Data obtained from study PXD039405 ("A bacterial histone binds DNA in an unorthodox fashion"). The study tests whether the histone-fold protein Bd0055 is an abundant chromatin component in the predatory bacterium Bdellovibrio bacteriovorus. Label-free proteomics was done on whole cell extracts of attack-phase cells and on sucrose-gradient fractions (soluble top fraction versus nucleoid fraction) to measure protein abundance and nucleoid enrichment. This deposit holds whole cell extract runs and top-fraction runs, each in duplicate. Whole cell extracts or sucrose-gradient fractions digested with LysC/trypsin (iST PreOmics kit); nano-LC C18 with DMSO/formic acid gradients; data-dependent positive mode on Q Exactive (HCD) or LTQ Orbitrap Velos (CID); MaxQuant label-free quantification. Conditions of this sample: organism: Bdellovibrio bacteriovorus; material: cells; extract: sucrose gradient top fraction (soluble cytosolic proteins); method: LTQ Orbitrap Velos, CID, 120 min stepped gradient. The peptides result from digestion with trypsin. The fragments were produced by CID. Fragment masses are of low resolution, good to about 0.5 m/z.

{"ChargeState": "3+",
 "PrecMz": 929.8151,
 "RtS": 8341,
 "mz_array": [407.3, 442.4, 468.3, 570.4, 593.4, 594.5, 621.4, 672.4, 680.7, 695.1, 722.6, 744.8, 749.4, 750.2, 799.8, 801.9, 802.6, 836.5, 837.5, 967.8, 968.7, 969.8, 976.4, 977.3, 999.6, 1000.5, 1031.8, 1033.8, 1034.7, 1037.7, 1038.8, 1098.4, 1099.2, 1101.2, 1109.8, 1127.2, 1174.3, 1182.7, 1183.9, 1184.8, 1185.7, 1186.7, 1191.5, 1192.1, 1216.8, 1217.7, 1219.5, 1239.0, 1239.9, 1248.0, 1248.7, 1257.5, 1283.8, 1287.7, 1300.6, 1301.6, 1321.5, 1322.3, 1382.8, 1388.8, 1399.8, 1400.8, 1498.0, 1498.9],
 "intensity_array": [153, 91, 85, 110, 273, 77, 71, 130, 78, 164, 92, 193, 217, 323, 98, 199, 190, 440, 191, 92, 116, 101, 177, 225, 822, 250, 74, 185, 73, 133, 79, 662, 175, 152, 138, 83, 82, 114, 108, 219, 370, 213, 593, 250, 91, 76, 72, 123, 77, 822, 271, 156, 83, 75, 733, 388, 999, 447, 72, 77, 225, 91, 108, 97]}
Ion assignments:
407.3  y3
593.4  y4
836.5  y6
999.6  y7
1185.7  y8
1300.6  y9
1399.8  y10
802.6  y12^2
1109.8  y17^2
442.4  b4
570.4  b5
1037.7  b9
1184.8  b10
621.4  b11^2
1388.8  b12
695.1  b12^2
744.8  b13^2
801.9  b14^2
976.4  b16^2
1033.8  b17^2
1098.4  b18^2
1191.5  b19^2
1248.0  b20^2
1321.5  b21^2
1382.8  y10-17
594.5  y4 isotope
837.5  y6 isotope
1000.5  y7 isotope
1038.8  b9 isotope
1186.7  y8 isotope
1301.6  y9 isotope
1400.8  y10 isotope
Top candidate: ITNLKPQELFGFVDWYNEWLFK (0.99)
Chemical formula: C137H191N29O34
Theoretical neutral mass: 2786.4108 Da
Intensity explained: 68%
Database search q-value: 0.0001
Organism: Bdellovibrio bacteriovorus
Order taken from the database: I1-L4, P6-L9